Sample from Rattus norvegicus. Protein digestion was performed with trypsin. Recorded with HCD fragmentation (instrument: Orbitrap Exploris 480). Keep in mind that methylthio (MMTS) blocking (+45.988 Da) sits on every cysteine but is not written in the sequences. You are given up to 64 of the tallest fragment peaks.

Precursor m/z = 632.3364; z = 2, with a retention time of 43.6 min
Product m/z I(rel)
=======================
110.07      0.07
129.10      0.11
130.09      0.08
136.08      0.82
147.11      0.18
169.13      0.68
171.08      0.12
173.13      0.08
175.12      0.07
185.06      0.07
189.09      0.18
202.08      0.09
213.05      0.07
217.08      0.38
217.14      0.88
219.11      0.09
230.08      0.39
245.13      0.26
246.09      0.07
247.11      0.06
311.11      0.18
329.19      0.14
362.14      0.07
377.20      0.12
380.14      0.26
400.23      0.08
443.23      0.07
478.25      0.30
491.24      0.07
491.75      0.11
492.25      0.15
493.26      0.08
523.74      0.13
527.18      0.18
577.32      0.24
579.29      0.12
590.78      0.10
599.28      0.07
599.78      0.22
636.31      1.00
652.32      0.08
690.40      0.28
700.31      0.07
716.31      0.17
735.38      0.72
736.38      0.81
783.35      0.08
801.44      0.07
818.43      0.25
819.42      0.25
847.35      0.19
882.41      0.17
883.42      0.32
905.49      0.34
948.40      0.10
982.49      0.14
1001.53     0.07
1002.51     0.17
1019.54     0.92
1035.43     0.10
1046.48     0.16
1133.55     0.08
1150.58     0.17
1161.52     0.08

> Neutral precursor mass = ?
Subtract 1.00728 from the m/z and multiply the result by 2: 1262.658 Da.

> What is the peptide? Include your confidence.
LMNSQLVTTEK
Conf.: 99%

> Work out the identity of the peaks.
[(129.10, "y1-H2O"), (130.09, "y1-NH3"), (147.11, "y1"), (217.14, "a2"), (245.13, "b2"), (377.20, "y3"), (443.23, "NSQL internal"), (478.25, "y4"), (577.32, "y5"), (690.40, "y6"), (801.44, "y7-NH3"), (905.49, "y8"), (1001.53, "y9-H2O"), (1002.51, "y9-NH3"), (1019.54, "y9"), (1133.55, "y10-NH3"), (1150.58, "y10")]
Apparently also in the isolation window: TDYM[Oxidation]VGSYGPR [z=2] - y1 175.12, b2 217.08, y3 329.19, b3 380.14, b4 527.18, y5 579.29, y6 636.31, y7 735.38, y8 882.41